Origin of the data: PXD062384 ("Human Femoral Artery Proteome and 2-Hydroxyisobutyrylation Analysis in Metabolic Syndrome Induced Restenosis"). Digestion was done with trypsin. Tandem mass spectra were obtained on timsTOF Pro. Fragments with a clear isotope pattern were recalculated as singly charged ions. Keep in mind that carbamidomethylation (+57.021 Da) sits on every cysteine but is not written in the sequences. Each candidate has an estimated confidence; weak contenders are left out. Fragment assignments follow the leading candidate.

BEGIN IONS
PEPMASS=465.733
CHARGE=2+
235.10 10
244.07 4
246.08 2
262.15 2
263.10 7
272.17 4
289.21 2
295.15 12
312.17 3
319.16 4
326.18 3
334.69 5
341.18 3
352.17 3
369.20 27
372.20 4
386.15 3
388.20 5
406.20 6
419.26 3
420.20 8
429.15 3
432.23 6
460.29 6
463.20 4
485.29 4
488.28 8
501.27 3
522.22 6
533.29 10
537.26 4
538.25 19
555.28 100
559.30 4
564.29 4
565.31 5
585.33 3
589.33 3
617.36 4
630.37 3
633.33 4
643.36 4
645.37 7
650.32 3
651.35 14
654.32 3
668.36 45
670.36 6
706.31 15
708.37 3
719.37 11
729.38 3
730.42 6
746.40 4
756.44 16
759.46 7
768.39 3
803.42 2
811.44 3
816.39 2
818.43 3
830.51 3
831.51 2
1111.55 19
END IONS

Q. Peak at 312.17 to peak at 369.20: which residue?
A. Gap: 57.03 | Match: glycine (G) | Residue mass: 57.02

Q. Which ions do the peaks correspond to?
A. y2 +HR (312.17), y3 +G (369.20), y4 +W (555.28), y5 +I (668.36), y5²⁺ (334.69), b2 +DF (263.10), y2-NH3 (295.15), y3-NH3 (352.17), y4-NH3 (538.25), y5-NH3 (651.35)

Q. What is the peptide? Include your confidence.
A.
- DFIWGHR - probable